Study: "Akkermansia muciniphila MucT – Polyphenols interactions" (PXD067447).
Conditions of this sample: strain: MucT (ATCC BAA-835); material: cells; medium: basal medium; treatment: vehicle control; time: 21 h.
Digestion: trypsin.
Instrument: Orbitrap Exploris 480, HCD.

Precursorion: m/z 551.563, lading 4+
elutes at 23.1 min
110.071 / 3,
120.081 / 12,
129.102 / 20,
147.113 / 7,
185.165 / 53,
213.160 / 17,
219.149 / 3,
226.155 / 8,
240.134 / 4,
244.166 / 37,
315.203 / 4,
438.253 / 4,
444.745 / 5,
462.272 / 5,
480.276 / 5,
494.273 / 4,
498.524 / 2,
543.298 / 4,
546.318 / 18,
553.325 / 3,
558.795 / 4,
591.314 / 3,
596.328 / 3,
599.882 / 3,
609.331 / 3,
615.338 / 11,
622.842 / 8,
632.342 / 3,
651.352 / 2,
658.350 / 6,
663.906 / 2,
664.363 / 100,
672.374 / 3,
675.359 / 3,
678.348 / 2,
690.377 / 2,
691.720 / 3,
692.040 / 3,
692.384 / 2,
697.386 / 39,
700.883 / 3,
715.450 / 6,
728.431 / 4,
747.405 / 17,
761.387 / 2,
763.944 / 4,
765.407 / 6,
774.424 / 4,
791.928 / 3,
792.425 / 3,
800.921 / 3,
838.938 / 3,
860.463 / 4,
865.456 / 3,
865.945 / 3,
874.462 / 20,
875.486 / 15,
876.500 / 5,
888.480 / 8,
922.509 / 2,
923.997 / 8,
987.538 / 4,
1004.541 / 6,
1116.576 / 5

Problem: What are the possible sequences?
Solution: IVFADRGKVNVEKGVEFAPK, almost certain, 99%

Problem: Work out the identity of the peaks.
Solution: {"Imm-F": 120.081, "y1-H2O+": 129.102, "y1+": 147.113, "a2+": 185.165, "b2+": 213.160, "y2-H2O+": 226.155, "y2+": 244.166, "y3+": 315.203, "y8++": 438.253, "y4+": 462.272, "y18++++": 498.524, "y10-H2O++": 543.298, "y5+": 591.314, "y11++": 609.331, "y17+++": 615.338, "y18+++": 664.363, "y6-H2O+": 672.374, "y6+": 690.377, "y19+++": 697.386, "y7+": 747.405, "y17++": 922.509, "y9+": 1004.541}